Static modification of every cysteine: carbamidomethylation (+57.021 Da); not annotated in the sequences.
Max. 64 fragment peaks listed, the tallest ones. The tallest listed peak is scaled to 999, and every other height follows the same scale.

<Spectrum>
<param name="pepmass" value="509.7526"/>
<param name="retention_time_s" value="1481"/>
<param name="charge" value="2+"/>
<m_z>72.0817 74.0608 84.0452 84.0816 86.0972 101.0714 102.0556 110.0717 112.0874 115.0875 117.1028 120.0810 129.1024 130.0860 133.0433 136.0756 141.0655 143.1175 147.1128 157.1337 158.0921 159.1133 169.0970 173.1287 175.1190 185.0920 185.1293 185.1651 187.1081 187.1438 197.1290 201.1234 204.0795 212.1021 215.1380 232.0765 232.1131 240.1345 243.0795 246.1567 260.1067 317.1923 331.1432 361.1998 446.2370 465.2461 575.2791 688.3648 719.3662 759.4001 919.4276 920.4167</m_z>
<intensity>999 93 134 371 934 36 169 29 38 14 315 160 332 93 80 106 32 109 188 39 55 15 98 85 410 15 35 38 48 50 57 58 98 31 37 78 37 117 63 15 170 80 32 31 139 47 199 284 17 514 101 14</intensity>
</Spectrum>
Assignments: 175.12: y1; 246.16: y2; 317.19: y3; 446.24: y4; 575.28: y5; 688.36: y6; 759.40: y7; 919.43: y8; 260.11: b2; 331.14: b3; 158.09: y1-NH3; 232.11: a2; 157.13: internal AL-CO; 185.13: internal AL; 204.08: internal CA-CO; 232.08: internal CA; 72.08: immonium V; 84.05: immonium E-H2O; 86.10: immonium L/I; 102.06: immonium E; 112.09: immonium R-NH3; 133.04: immonium C(cam)
Top hit: VCALEEAAR - confident
Theoretical neutral mass: 1017.4913 Da; Precursor mass error: -0.7 ppm; Observed mass: 1017.491 Da

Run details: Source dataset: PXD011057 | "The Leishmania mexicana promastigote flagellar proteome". Derived from Leishmania mexicana MHOM/GT/2001/U1103. The sample: run type: fraction series; time: promastigote stage; material: deflagellated cell bodies; extract: detergent-soluble (1% octylglucoside supernatant); fraction: gel slice 3. For digestion, trypsin was used. Mass spectrometer: Q Exactive.